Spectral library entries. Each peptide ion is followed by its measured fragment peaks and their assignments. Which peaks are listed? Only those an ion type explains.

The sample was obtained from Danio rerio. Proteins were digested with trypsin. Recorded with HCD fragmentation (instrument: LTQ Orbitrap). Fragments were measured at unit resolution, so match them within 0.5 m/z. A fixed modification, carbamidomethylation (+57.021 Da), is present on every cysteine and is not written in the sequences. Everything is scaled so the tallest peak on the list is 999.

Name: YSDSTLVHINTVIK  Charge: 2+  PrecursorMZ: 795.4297
129.2 368 y1-H2O
147.2 614 y1
251.1 225 b2
260.1 783 y2
366.2 296 b3
574.5 332 y5
613.2 619 y11²⁺
649.3 344 b6-H2O
667.2 384 b6
687.6 321 y6
824.5 999 y7
903.5 257 b8
923.6 581 y8
Conf.: 99%